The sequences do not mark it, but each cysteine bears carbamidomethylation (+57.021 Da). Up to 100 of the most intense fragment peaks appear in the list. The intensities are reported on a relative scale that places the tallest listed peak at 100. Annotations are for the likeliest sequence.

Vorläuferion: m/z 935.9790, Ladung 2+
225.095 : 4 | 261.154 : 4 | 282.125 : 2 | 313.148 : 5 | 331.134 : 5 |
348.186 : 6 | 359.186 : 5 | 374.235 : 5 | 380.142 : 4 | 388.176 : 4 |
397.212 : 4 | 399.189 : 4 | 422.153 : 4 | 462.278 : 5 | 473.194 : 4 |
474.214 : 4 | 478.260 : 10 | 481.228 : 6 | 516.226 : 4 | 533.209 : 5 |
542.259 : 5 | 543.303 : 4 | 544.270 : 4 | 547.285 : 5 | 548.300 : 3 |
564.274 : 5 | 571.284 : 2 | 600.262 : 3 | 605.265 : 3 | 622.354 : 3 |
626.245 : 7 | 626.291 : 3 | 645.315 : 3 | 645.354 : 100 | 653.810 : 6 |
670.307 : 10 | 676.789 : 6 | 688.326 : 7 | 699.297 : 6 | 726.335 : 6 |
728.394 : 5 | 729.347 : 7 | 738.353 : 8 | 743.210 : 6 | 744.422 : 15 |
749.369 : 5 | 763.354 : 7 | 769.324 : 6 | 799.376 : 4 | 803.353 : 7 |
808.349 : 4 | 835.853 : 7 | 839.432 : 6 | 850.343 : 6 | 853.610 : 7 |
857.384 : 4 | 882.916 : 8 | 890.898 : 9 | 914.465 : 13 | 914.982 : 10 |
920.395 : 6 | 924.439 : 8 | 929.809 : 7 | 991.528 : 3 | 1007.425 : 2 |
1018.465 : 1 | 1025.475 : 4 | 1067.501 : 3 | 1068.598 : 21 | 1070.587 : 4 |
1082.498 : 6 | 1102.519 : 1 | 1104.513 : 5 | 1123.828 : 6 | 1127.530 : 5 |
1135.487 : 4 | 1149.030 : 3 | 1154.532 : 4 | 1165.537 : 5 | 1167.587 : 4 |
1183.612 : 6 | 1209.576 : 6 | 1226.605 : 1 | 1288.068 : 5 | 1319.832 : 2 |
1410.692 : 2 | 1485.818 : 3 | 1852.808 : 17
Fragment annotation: 645.354 y6+ | 1068.598 y10+ | 744.422 y7+ | 670.307 b7-H2O+ | 688.326 b7+ | 803.353 b8+ | 348.186 y3+ | 1183.612 y11+ | 1209.576 b12-NH3+ | 653.810 b13-NH3++ | 542.259 b6-NH3+ | 564.274 b11++ | 1127.530 b11+ | 261.154 y2+ | 388.176 b5+ | 548.300 y5+ | 1410.692 b14+ | 1226.605 b12+
Peptide candidates:
* AASGTK(carb)EDPNLVPSISNK | 85%
* anything else | 15%
Modified residues: carbamylation on K6
Formula: C78H131N23O30
Precursor mass error: +0.1 ppm
Intensity explained: 37%
Bonds covered: 9 of 17
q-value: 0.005

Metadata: Source species: Mus musculus. Experimental condition: material: sperm from caudal epididymis; time: 8 weeks old; multiplexed genotypes: Tmem232 knockout and wild type. Protease used: trypsin. Note that the instrument was timsTOF Pro. Fragment peaks have been charge-reduced to 1+ wherever their charge could be determined.